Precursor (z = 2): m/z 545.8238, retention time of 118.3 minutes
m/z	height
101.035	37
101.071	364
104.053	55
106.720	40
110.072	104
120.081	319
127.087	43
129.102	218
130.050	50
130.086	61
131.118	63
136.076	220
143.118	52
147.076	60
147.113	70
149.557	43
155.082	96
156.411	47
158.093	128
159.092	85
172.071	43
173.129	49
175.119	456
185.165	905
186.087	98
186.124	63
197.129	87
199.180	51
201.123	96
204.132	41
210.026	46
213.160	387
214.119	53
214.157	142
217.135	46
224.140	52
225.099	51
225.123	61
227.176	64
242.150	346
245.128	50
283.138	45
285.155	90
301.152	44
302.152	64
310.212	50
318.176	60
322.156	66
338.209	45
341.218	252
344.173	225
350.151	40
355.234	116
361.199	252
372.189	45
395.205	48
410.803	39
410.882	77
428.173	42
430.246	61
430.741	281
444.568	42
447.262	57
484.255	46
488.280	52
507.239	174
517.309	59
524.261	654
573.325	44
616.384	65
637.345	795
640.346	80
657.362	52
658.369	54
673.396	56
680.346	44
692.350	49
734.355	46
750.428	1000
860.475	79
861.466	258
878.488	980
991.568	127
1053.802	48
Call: VLQLIYWR (confidence 99%)
Mods: none
Chemical formula: C54H83N13O11
Calculated mass: 1089.6335 Da
Mass error: -0.4 ppm
Backbone bonds with an ion: 7 of 7
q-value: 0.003
Observed mass: 1089.633 Da
Cleavage: one end was not made by the enzyme
Residues the ladder does not order: none
Marked peaks: [(175.119, "y1"), (361.199, "y2"), (524.261, "y3"), (637.345, "y4"), (750.428, "y5"), (878.488, "y6"), (991.568, "y7"), (213.160, "b2"), (341.218, "b3"), (158.093, "y1-17"), (344.173, "y2-17"), (507.239, "y3-17"), (861.466, "y6-17"), (185.165, "a2"), (199.180, "internal LI-28"), (214.157, "internal LQ-28"), (227.176, "internal LI"), (242.150, "internal LQ"), (322.156, "internal YW-28"), (350.151, "internal YW"), (355.234, "internal LQL"), (101.071, "imm Q"), (136.076, "imm Y"), (159.092, "imm W")]

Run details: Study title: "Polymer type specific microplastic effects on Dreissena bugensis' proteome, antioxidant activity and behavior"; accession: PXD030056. The specimen is from Dreissena rostriformis bugensis. Recorded for this sample: material: digestive gland. enzyme=trypsin. The data come from Q Exactive HF-X.